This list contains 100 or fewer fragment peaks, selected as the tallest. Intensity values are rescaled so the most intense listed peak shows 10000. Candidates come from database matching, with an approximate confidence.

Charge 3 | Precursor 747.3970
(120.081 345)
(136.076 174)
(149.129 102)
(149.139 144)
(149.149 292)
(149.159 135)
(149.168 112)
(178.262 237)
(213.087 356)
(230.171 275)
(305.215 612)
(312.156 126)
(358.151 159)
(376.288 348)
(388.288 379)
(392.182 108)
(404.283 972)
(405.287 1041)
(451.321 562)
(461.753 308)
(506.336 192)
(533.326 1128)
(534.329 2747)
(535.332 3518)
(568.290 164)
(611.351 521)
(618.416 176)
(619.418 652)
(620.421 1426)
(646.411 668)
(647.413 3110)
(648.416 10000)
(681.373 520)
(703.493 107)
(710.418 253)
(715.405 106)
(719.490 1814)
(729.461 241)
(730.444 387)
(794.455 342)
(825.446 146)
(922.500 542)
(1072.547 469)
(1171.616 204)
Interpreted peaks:
m/z 120.081: F immonium
m/z 136.076: Y immonium
m/z 305.215: tag ion
m/z 358.151: b3
m/z 451.321: y1
m/z 461.753: y5++
m/z 568.290: b5
m/z 611.351: y2
m/z 681.373: b6
m/z 710.418: y3
m/z 794.455: b7
m/z 825.446: y4
m/z 922.500: y5
m/z 1072.547: b9
m/z 1171.616: b10
Proposed sequence: HGYPLILYDVFPDVC[+57.0215]K[+304.2071]
Probability: 90%
Alternative assignments: none
Modifications: carbamidomethylation on C15 and a TMTpro tag on K16
Theoretical neutral mass: 2239.1672 Da
Precursor mass error: +0.9 ppm
Explained intensity: 15%
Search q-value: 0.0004
Protein match: 3-hydroxyisobutyrate dehydrogenase, mitochondrial (Hibadh, Q99L13)
Protein positions: 60-75
Organism: Mus musculus
Observed mass: 2239.169 Da

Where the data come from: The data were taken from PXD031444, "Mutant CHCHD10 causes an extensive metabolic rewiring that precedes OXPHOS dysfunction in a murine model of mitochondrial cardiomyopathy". The analysed material came from Mus musculus. The sample: material: heart. Cleaved with trypsin. Fragmentation was carried out by HCD, with Orbitrap Fusion Lumos as the instrument.